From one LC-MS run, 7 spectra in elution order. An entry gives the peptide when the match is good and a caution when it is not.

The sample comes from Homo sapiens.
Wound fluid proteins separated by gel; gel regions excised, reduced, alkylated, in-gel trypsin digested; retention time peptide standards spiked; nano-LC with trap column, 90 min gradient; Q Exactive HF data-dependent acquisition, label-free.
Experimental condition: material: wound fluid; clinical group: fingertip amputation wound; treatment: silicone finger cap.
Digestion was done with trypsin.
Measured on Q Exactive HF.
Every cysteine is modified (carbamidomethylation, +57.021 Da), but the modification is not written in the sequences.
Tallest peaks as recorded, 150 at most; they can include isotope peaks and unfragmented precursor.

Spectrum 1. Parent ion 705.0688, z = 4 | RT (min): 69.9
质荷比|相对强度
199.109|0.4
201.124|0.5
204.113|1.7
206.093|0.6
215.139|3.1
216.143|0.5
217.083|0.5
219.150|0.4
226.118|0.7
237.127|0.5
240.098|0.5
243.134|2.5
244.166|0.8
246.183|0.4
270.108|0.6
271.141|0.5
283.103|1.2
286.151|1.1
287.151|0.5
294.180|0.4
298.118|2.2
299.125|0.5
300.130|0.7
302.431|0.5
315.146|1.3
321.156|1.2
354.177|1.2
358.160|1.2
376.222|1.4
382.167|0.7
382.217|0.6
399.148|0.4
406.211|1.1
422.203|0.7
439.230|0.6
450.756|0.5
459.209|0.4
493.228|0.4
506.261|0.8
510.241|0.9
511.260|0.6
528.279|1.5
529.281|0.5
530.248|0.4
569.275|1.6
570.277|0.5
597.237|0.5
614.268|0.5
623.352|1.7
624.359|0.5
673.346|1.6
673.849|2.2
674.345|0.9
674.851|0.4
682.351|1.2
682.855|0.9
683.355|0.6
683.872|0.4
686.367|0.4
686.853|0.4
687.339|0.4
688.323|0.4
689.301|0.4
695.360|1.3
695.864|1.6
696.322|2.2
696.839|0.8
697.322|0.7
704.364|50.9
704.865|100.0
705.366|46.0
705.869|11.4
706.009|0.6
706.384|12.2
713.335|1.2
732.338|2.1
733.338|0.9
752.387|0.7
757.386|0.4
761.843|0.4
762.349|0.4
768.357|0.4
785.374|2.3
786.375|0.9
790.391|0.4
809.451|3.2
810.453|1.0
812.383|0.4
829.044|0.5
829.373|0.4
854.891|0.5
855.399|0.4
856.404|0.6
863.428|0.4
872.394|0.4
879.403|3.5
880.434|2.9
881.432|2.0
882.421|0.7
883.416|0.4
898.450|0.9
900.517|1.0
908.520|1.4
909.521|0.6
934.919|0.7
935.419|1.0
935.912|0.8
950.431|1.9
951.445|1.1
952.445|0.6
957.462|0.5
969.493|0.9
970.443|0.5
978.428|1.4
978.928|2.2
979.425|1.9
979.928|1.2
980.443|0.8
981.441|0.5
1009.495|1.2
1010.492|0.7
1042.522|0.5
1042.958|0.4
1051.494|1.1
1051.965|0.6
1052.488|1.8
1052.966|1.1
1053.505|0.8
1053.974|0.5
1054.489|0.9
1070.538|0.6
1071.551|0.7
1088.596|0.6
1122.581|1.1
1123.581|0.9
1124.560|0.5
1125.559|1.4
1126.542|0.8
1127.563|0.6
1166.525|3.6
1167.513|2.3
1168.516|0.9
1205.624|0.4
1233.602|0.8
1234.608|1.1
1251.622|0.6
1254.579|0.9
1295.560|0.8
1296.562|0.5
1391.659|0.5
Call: WQQGNVFSCSVM[Oxidation]HEALHNHYTQK
Certainty: unlikely
Other contenders: WQQGNVFSCSVMHEALH[Oxidation]NHYTQK (unlikely); WQQGNVFSCSVMHEALHNH[Oxidation]YTQK (unlikely)
The fragments leave the site open.
Peak assignments (top candidate): 226.118 y5+++ | 298.118 b2-NH3 | 315.146 b2 | 376.222 y3 | 597.237 b5-NH3 | 614.268 b5 | 713.335 b6 | 790.391 y6 | 812.383 y13++ | 1052.966 y17++

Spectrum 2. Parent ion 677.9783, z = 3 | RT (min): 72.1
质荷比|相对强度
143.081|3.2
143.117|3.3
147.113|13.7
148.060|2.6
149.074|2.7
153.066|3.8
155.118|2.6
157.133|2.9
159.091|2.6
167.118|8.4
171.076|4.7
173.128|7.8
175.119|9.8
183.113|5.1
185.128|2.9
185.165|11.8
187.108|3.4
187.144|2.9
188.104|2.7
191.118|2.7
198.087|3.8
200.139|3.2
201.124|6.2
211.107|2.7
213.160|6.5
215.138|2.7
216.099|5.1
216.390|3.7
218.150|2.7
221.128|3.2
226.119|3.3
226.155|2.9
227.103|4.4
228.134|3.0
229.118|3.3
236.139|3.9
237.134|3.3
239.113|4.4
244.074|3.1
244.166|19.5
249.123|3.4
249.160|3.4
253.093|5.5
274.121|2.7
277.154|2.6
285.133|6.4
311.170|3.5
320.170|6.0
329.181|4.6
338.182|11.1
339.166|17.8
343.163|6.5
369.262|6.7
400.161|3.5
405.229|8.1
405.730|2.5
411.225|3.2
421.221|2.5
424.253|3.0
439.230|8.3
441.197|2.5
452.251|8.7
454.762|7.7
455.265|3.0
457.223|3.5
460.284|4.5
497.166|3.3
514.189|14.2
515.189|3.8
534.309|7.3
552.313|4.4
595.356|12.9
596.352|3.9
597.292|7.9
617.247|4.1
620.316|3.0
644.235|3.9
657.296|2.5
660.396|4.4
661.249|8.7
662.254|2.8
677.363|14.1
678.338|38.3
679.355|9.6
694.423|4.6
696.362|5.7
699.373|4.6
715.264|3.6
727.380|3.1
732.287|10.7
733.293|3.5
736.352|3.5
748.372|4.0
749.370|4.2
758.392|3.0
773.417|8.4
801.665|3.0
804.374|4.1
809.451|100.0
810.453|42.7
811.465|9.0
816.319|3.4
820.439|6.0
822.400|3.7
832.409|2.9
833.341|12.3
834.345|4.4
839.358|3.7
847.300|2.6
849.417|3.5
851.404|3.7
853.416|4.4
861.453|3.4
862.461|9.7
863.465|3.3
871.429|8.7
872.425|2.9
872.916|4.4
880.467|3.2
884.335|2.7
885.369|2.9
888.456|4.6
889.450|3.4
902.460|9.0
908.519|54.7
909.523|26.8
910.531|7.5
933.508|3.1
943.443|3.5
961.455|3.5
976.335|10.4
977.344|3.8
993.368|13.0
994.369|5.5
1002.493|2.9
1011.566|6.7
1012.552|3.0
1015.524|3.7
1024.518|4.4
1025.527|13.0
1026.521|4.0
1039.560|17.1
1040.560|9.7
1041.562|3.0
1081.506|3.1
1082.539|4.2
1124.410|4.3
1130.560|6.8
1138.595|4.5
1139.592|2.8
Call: LVRPEVDVMCTAFHDNE
Certainty: confident
Modified residues: only the fixed ones
Peak assignments: 148.060 y1 | 185.165 a2 | 201.124 internal EV-CO | 211.107 internal EV-H2O | 213.160 b2 | 227.103 internal PE | 229.118 internal EV | 253.093 internal HD | 285.133 internal FH | 369.262 b3 | 400.161 internal FHD | 405.229 b7++ | 405.730 b7++ isotope | 441.197 internal PEVD | 454.762 b8++ | 455.265 b8++ isotope | 497.166 y4-NH3 | 514.189 y4 | 515.189 y4 isotope | 595.356 b5 | 644.235 y5-NH3 | 661.249 y5 | 662.254 y5 isotope | 694.423 b6 | 715.264 y6-NH3 | 732.287 y6 | 733.293 y6 isotope | 809.451 b7 | 810.453 b7 isotope | 816.319 y7-NH3 | 833.341 y7 | 834.345 y7 isotope | 908.519 b8 | 909.523 b8 isotope | 910.531 b8 2nd isotope | 976.335 y8-NH3 | 977.344 y8-NH3 isotope | 993.368 y8 | 994.369 y8 isotope | 1011.566 a9 | 1039.560 b9 | 1040.560 b9 isotope | 1041.562 b9 2nd isotope | 1124.410 y9

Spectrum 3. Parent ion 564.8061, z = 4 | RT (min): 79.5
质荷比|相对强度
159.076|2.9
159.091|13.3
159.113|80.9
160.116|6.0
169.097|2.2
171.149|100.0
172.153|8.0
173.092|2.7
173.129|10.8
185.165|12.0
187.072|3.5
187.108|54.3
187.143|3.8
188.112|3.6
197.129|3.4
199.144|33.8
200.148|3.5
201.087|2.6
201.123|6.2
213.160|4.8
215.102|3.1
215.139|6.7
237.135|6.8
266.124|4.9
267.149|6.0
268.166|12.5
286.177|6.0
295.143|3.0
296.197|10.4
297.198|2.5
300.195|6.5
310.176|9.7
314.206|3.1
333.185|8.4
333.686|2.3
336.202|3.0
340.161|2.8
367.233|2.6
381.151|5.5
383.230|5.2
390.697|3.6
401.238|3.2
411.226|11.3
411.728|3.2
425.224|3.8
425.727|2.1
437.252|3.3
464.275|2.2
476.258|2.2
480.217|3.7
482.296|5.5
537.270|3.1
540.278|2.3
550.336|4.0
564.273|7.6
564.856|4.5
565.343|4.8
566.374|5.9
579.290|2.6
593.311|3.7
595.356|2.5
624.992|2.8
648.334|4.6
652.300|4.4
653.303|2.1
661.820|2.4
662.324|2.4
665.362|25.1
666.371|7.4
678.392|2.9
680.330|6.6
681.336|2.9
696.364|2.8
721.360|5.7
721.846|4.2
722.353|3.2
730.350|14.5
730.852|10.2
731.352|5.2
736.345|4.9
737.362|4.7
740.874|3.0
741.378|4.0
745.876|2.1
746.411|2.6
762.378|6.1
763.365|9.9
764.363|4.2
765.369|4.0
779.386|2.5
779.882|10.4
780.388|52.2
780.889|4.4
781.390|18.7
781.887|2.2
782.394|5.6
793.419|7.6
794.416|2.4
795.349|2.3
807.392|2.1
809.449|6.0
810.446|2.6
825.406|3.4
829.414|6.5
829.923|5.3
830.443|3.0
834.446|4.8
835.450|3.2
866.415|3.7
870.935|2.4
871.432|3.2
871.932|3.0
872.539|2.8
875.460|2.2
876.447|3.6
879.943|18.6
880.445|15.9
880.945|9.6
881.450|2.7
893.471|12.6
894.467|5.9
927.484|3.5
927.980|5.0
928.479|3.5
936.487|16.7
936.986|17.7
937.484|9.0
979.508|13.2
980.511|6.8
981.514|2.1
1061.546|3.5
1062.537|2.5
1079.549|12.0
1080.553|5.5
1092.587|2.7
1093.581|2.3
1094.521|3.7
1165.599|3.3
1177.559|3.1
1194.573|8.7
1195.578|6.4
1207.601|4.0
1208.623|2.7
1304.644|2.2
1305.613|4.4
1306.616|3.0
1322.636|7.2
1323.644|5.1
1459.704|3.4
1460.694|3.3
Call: VVSVLTVVHQDWLNGK[Acetyl]EYK
Certainty: likely
Peak assignments: 159.091 W immonium | 159.113 internal VS-CO | 160.116 internal VS-CO isotope | 169.097 internal VS-H2O | 171.149 a2 | 172.153 a2 isotope | 173.129 internal TV-CO | 185.165 internal VL-CO | 187.108 internal VS | 187.143 internal LT-CO | 188.112 internal VS isotope | 197.129 internal LT-H2O | 199.144 b2 | 200.148 b2 isotope | 201.123 internal TV | 213.160 internal VL | 215.139 internal LT | 237.135 internal VH | 266.124 internal HQ | 268.166 b3-H2O | 286.177 b3 | 296.197 internal VLT-H2O | 297.198 internal VLT-H2O isotope | 310.176 y2 | 314.206 internal VLT | 336.202 internal VVH | 367.233 b4-H2O | 381.151 internal HQD | 390.697 y6++ | 401.238 internal SVLT | 437.252 internal TVVH | 480.217 internal VHQD | 540.278 y8++ | 648.334 y5-H2O | 661.820 y10++ | 662.324 y10++ isotope | 730.350 y11++ | 730.852 y11++ isotope | 731.352 y11++ 2nd isotope | 762.378 y6-H2O | 763.365 y6-NH3 | 764.363 y6-NH3 isotope | 765.369 y6-NH3 2nd isotope | 779.882 y12++ | 780.388 y6 | 781.390 y6 isotope | 782.394 y6 2nd isotope | 829.414 y13++ | 870.935 y14-H2O++ | 871.432 y14-NH3++ | 871.932 y14-NH3++ isotope | 875.460 y7-H2O | 876.447 y7-NH3 | 879.943 y14++ | 880.445 y14++ isotope | 880.945 y14++ 2nd isotope | 881.450 y14++ 3rd isotope | 893.471 y7 | 894.467 y7 isotope | 927.484 y15-H2O++ | 927.980 y15-NH3++ | 928.479 y15-NH3++ isotope | 936.487 y15++ | 936.986 y15++ isotope | 937.484 y15++ 2nd isotope | 1061.546 y8-H2O | 1079.549 y8 | 1080.553 y8 isotope | 1177.559 y9-NH3 | 1194.573 y9 | 1195.578 y9 isotope | 1305.613 y10-NH3 | 1306.616 y10-NH3 isotope | 1322.636 y10 | 1323.644 y10 isotope | 1459.704 y11

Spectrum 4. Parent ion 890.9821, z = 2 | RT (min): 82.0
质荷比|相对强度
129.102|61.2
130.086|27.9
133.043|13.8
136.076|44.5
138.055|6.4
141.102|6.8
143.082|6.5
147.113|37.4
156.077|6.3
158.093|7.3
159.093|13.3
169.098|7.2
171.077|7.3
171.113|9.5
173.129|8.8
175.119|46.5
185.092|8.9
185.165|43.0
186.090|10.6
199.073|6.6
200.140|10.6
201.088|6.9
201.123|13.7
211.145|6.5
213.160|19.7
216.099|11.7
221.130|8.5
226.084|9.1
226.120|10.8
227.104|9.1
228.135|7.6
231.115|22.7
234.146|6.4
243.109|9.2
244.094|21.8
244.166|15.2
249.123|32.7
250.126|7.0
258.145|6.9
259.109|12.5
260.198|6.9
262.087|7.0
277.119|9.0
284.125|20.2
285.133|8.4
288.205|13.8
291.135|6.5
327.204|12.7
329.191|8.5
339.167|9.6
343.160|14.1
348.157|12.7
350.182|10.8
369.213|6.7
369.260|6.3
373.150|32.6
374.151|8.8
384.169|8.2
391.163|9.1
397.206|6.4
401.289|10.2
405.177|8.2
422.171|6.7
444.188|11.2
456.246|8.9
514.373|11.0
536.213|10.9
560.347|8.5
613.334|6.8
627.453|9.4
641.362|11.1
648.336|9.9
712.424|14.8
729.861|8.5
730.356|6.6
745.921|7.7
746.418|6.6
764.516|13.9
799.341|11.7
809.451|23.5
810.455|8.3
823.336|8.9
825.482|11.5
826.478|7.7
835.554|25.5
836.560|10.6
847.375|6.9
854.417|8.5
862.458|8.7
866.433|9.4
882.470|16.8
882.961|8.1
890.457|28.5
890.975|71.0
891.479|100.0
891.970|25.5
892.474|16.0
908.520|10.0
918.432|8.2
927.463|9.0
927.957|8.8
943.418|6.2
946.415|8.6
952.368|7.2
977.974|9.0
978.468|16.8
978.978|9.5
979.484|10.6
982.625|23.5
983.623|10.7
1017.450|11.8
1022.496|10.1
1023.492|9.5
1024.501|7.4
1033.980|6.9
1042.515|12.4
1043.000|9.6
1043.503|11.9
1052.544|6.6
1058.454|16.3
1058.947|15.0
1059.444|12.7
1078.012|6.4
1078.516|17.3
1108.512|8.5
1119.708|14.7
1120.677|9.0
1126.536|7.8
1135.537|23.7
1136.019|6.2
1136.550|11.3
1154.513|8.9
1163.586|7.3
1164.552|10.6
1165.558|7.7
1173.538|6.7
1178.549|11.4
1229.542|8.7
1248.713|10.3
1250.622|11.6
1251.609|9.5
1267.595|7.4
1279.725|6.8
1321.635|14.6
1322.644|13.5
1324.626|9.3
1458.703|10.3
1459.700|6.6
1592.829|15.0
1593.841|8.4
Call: [Formyl]-YVGGQEHFAHLLILR
Certainty: probable
Modified residues: formylation on the N-terminus
Peak assignments: 136.076 Y immonium | 158.093 y1-NH3 | 175.119 y1 | 243.109 internal GGQ | 288.205 y2 | 291.135 b2 | 348.157 b3 | 391.163 b7-H2O++ | 401.289 y3 | 405.177 b4 | 514.373 y4 | 560.347 y9++ | 627.453 y5 | 745.921 y13++ | 746.418 y13++ isotope | 764.516 y6 | 799.341 b7 | 835.554 y7 | 836.560 y7 isotope | 882.470 prec-NH3++ | 946.415 b8 | 982.625 y8 | 983.623 y8 isotope | 1017.450 b9 | 1154.513 b10 | 1248.713 y10 | 1267.595 b11

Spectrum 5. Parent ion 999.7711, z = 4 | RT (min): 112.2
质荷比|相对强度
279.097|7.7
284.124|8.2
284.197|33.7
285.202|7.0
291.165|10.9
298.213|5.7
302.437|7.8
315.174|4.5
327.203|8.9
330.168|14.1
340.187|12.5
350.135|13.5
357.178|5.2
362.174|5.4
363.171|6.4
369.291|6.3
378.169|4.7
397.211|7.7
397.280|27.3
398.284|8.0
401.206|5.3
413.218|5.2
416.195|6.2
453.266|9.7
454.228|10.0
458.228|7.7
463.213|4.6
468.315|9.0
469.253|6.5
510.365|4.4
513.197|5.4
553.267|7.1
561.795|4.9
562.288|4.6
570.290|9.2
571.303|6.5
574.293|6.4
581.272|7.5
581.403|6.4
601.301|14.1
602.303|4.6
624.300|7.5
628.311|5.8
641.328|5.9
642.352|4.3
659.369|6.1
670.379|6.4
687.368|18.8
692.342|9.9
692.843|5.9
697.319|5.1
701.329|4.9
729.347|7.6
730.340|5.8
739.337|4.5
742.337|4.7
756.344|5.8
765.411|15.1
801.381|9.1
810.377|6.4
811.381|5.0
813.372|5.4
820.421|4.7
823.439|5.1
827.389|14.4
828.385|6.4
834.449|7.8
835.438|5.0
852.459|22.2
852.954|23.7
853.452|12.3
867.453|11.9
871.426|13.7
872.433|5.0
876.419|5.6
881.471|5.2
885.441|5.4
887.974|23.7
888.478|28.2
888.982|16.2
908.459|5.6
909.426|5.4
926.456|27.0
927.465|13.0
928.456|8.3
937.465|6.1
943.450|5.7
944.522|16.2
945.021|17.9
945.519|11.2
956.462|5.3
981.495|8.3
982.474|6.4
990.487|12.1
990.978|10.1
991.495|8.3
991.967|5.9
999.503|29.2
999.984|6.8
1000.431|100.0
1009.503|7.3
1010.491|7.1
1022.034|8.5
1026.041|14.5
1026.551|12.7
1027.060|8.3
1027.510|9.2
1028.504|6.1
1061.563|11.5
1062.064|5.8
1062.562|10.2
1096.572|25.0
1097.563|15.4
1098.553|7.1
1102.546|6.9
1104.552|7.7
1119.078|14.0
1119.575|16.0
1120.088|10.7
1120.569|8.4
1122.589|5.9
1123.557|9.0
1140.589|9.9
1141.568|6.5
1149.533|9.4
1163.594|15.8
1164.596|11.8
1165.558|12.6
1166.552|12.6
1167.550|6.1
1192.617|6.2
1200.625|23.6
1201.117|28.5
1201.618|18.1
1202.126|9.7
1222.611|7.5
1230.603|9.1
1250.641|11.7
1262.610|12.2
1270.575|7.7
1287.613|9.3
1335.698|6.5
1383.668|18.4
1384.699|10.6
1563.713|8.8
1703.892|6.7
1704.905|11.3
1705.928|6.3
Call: AIAANEADAVTLDAGLVYDAYLAPNNLK[Trimethyl]PVVAEFYGSK
Certainty: likely
Peak assignments: 291.165 y3 | 327.203 b4 | 330.168 internal TLD | 350.135 internal YDA | 357.178 internal ADAV | 454.228 y4 | 513.197 internal YDAY | 553.267 b6-NH3 | 570.290 b6 | 601.301 y5 | 602.303 y5 isotope | 624.300 b7-NH3 | 641.328 b7 | 730.340 y6 | 739.337 b8-NH3 | 756.344 b8 | 801.381 y7 | 810.377 b9-NH3 | 811.381 b9-NH3 isotope | 827.389 b9 | 828.385 b9 isotope | 888.478 y16++ | 888.982 y16++ isotope | 908.459 b10-H2O | 909.426 b10-NH3 | 926.456 b10 | 927.465 b10 isotope | 981.495 y9-H2O | 982.474 y9-NH3 | 999.503 a11 | 1009.503 b11-H2O | 1010.491 b11-NH3 | 1027.510 b11 | 1096.572 y10 | 1122.589 b12-H2O | 1123.557 b12-NH3 | 1140.589 b12 | 1192.617 y21-NH3++ | 1250.641 y22++ | 1335.698 y24++ | 1383.668 b15 | 1704.905 y15

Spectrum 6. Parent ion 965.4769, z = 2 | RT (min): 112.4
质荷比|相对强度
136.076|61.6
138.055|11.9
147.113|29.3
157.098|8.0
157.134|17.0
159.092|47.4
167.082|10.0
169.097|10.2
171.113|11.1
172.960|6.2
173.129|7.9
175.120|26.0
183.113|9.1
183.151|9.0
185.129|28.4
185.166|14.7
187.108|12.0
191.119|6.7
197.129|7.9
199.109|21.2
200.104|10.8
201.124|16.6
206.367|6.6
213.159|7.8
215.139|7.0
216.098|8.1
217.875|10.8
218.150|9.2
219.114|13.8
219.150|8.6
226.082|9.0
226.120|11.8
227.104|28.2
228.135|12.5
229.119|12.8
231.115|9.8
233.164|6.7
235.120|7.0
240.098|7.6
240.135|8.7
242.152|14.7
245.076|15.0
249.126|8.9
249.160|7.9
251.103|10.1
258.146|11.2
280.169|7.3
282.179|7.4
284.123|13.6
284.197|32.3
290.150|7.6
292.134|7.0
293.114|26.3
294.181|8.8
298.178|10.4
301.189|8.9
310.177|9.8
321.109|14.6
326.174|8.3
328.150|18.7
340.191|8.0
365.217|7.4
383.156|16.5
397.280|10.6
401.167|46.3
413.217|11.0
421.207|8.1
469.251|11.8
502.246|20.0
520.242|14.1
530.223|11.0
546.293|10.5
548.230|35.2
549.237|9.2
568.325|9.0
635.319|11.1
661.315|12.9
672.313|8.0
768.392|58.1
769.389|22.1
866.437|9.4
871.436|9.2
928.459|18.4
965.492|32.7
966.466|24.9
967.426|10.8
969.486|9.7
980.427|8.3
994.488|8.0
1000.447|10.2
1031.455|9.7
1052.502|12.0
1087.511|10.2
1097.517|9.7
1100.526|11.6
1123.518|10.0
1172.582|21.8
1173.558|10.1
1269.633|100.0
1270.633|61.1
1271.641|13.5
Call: [Acetyl]-SDVGFLPPFPTLDPEEK
Certainty: likely
Peak assignments: 147.113 y1 | 245.076 b2 | 258.146 y2-H2O | 383.156 b4-H2O | 401.167 b4 | 502.246 y4 | 520.242 a5 | 530.223 b5-H2O | 548.230 b5 | 549.237 b5 isotope | 635.319 y11++ | 661.315 b6 | 928.459 y8 | 1172.582 y10 | 1269.633 y11 | 1270.633 y11 isotope | 1271.641 y11 2nd isotope

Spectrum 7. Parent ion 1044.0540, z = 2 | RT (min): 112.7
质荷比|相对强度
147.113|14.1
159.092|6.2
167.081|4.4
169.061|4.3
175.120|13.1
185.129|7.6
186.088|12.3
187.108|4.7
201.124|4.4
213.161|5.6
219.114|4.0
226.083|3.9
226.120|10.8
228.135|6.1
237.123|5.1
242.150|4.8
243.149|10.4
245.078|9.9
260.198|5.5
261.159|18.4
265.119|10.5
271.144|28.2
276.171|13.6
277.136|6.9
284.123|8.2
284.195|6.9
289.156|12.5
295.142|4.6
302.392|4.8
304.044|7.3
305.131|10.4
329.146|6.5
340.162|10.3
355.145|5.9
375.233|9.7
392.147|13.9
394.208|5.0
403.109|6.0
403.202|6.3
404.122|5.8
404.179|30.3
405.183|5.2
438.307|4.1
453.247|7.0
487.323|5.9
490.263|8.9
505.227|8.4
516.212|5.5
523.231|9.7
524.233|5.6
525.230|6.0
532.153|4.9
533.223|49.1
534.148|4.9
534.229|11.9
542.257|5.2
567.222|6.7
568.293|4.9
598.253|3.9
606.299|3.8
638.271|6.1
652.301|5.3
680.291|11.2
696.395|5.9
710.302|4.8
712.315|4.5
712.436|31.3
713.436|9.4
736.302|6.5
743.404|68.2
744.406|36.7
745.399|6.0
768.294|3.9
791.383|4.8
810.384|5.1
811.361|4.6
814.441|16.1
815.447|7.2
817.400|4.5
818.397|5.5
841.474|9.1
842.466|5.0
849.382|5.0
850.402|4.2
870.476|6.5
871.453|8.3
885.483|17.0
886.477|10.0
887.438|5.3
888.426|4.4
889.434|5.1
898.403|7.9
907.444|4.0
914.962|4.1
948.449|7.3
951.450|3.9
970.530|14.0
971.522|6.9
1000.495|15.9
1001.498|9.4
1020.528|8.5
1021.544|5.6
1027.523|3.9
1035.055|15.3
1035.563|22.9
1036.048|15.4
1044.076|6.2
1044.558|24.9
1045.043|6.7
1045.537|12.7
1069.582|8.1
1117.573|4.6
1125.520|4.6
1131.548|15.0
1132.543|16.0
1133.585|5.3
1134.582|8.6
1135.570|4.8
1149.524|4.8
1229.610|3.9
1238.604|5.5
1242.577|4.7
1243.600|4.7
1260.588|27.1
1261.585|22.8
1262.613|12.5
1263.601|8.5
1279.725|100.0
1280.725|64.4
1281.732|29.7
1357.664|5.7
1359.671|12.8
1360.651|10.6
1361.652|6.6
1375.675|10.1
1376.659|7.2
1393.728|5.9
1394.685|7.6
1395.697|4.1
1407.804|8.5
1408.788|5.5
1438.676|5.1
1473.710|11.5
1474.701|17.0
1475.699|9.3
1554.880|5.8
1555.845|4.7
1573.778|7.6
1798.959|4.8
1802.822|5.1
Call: [Acetyl]-VFDEFKPLVEEPQNLIK
Certainty: probable
Modified residues: acetylation on the N-terminus
Peak assignments: 147.113 y1 | 260.198 y2 | 261.159 a2 | 271.144 b2-H2O | 289.156 b2 | 340.162 internal PQN | 392.147 internal FDE | 404.179 b3 | 405.183 b3 isotope | 438.307 internal KPLV | 453.247 internal PQNL | 487.323 y4 | 505.227 a4 | 533.223 b4 | 534.229 b4 isotope | 568.293 internal PLVEE | 652.301 a5 | 680.291 b5 | 712.436 y6 | 713.436 y6 isotope | 841.474 y7 | 842.466 y14++ | 887.438 b7-H2O | 888.426 b7-NH3 | 970.530 y8 | 1000.495 b8-H2O | 1001.498 b8-H2O isotope | 1035.055 prec-H2O++ | 1035.563 prec-H2O++ isotope | 1069.582 y9 | 1117.573 b9 | 1229.610 b10-NH3 | 1279.725 y11 | 1280.725 y11 isotope | 1281.732 y11 2nd isotope | 1357.664 b11-H2O | 1375.675 b11 | 1407.804 y12 | 1554.880 y13 | 1798.959 y15